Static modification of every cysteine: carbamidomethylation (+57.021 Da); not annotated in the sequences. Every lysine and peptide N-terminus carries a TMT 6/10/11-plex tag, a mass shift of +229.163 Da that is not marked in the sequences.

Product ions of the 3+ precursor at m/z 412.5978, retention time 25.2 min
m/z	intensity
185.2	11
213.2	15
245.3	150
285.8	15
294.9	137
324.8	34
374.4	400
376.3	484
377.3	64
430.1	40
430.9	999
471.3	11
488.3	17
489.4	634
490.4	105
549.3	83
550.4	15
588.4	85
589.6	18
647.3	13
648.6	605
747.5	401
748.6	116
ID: M[+15.9949]IVGTLK (99%)
Mods: oxidation on M1 | Chemical formula: C50[13C]8H104N10[15N]2O14S | Calculated monoisotopic mass: 1234.7725 Da | Intensity explained: 40% | Bonds covered: 2 of 6 | Organism: Homo sapiens | Observed mass: 1234.772 Da | Residues the ladder does not order: M1-T5
Labelled peaks: 245.3 -> y2++; 376.3 -> y1; 489.4 -> y2; 747.5 -> b5; 748.6 -> b5 isotope

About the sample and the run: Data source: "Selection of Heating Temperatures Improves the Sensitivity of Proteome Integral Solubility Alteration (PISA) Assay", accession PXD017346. The sample derives from Homo sapiens. Lysates reduced (TCEP), alkylated (iodoacetamide), SP3 on-bead Lys-C/trypsin digestion, TMT labelling, pooling, high-pH reversed-phase fractionation into 24 fractions; LC-MS/MS with FAIMS on Orbitrap Fusion. Experimental condition: material: cell line lysate. The proteins underwent trypsin digestion. Precursors were fragmented using CID; instrument: Orbitrap Fusion. MS2 resolution: low (0.5 m/z tolerance).